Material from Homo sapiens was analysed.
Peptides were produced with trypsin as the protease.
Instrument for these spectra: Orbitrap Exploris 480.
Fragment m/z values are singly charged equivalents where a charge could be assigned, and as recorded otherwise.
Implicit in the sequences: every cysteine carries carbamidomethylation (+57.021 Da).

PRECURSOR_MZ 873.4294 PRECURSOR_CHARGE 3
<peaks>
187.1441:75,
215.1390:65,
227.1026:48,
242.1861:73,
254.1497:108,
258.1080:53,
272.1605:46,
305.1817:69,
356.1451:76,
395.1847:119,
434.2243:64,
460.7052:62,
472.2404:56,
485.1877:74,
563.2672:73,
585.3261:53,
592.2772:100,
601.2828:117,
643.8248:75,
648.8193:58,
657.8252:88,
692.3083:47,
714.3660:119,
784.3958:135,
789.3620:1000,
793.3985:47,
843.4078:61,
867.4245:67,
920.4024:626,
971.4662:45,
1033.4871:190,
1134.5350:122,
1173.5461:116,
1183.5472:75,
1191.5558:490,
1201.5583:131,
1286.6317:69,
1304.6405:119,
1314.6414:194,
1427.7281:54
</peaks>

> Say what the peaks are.
305.1817: y3 +SAK | 434.2243: y4 +E | 563.2672: y5 +E | 692.3083: y6 +E | 789.3620: y7 +P | 395.1847: y7^2 | 920.4024: y8 +M | 460.7052: y8^2 | 1033.4871: y9 +I | 1134.5350: y10 +T | 1191.5558: y11 +G | 1304.6405: y12 +L | 242.1861: b2 +LK | 472.2404: b4 +N(deam)D | 585.3261: b5 +I | 714.3660: b6 +E | 843.4078: b7 +E | 971.4662: b8 +Q | 1201.5583: b10 +ET | 601.2828: b10^2 | 1314.6414: b11 +L | 657.8252: b11^2 | 1427.7281: b12 +L | 793.3985: b14^2 +GT | 1173.5461: y11-18 | 1286.6317: y12-18 | 643.8248: y12-18^2 | 1183.5472: b10-18 | 592.2772: b10-18^2 | 648.8193: b11-18^2 | 784.3958: b14-18^2 | 867.4245: precursor-18^3 | 187.1441: internal-TL-28 | 215.1390: internal-TL | 227.1026: internal-PE | 254.1497: internal-LGT-18 | 258.1080: internal-EQ | 272.1605: internal-LGT | 356.1451: internal-PEE | 485.1877: internal-PEEE

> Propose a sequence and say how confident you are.
LKN(deam)DIEEQETLLGTIMPEEESAK
Certainty: highly likely

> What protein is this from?
DNA repair protein RAD50 (RAD50, Q92878), residues 764 to 786.

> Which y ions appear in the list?
y3, y4, y5, y6, y7, y8, y9, y10, y11 and y12.

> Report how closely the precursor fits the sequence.
The calculated value is m/z 873.4300, and the resulting error is -0.6 ppm.